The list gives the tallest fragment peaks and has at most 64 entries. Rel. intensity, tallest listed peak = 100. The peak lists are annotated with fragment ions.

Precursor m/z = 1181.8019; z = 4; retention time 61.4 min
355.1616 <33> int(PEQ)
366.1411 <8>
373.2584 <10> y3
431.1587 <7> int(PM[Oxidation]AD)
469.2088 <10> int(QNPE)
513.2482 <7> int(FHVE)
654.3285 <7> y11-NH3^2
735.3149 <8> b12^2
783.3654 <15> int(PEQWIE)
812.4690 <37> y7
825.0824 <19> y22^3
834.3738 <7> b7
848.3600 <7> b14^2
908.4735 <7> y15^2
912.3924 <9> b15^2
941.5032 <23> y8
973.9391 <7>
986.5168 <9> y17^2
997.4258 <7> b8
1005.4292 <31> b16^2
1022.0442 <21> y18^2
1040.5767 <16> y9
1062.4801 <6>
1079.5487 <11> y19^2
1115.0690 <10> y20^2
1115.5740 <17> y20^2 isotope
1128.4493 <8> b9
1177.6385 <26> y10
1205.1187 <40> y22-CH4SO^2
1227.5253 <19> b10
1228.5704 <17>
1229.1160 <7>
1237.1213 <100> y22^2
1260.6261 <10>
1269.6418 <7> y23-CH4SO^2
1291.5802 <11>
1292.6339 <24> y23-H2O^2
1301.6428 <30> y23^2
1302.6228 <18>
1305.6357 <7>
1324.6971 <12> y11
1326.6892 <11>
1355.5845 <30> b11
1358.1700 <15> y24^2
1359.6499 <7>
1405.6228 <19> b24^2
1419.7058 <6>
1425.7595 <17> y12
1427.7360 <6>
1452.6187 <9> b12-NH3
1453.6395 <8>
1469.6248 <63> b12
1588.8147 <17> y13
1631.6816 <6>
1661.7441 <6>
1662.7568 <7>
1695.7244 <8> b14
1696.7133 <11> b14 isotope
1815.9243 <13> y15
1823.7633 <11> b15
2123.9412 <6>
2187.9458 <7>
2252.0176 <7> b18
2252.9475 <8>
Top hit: TAFFETHM[Dioxidation]MVQNPEQWIEPM[Oxidation]ADAGVNLYTFHVEPVQDVVR (0.65); alternatively TAFFETHMM[Dioxidation]VQNPEQWIEPM[Oxidation]ADAGVNLYTFHVEPVQDVVR (0.20)
The fragments leave the site open.
From protein: Ribulose-phosphate 3-epimerase (Rpe, Q95RV5)
Organism: Drosophila melanogaster
Precursor neutral mass: 4723.178 Da

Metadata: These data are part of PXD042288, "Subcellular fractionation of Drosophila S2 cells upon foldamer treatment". Material from Drosophila melanogaster was analysed. Conditions of this sample: material: cultured cells; medium: Schneider's Drosophila medium; time: 48 h. For digestion, trypsin was used. Tandem mass spectra were obtained on Q Exactive HF by means of HCD fragmentation.